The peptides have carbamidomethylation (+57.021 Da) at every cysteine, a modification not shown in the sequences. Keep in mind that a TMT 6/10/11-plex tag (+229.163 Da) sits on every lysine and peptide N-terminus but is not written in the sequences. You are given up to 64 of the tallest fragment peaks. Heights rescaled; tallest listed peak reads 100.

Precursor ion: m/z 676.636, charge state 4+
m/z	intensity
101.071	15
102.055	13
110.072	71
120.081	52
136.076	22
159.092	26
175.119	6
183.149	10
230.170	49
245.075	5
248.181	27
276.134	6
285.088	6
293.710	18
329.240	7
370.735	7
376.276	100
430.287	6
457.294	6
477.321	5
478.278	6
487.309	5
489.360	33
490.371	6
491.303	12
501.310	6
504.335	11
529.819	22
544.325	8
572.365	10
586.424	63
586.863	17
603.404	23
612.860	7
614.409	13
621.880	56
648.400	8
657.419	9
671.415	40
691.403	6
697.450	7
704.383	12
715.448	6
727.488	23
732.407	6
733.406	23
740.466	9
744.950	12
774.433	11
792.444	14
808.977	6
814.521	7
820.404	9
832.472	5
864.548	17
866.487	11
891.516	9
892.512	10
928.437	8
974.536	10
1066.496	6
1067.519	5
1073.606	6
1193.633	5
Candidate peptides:
1. VTIALHHGLAVFQDEGAEPLK - 99%
Modifications: only the fixed ones; Calculated monoisotopic mass: 2702.5161 Da; Cleavages seen: 16 of 20; Peptide ends: one end was not made by the enzyme; Order taken from the database: I3-A4, L9-A10, E15-A17
Fragment matches: {"101.071": "Q immonium", "102.055": "E immonium", "110.072": "H immonium", "120.081": "F immonium", "230.170": "cleaved tag", "245.075": "internal DE", "276.134": "internal FQ", "293.710": "y_3^2", "329.240": "b_1", "376.276": "y_1", "430.287": "b_2", "489.360": "y_2", "501.310": "b_7^2", "529.819": "b_8^2", "614.409": "b_4", "621.880": "b_10^2", "671.415": "b_11^2", "697.450": "y_4-H2O", "715.448": "y_4", "727.488": "b_5", "744.950": "b_12^2", "792.444": "y_20^3", "808.977": "b_13^2", "864.548": "b_6", "866.487": "b_14^2"}

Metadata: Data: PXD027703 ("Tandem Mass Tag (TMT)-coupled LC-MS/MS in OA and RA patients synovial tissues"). The sample analysed here came from Homo sapiens. For digestion, trypsin was used. Instrument used: Q Exactive. Fragmentation used: HCD.